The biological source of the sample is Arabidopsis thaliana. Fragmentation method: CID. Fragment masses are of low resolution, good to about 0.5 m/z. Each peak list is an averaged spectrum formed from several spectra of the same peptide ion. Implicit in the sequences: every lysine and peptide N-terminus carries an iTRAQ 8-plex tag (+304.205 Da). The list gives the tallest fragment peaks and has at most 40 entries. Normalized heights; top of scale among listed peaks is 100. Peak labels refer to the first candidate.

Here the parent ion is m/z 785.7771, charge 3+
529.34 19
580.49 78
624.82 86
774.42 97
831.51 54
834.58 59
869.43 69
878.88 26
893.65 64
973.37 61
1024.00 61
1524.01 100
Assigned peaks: {"580.49": "y2", "624.82": "y8++", "893.65": "b6", "774.42": "b12++"}
Top candidate: APYSAVITHGFVLDEK
Certainty: 0.90
Competing matches: none
Modified residues: only the fixed ones; Share of listed intensity explained: 42%; Backbone bonds with an ion: 4 of 15; From protein: Isoleucine--tRNA ligase, chloroplastic/mitochondrial (OVA2, Q8RXK8); Protein positions: 705-720; Species: Arabidopsis thaliana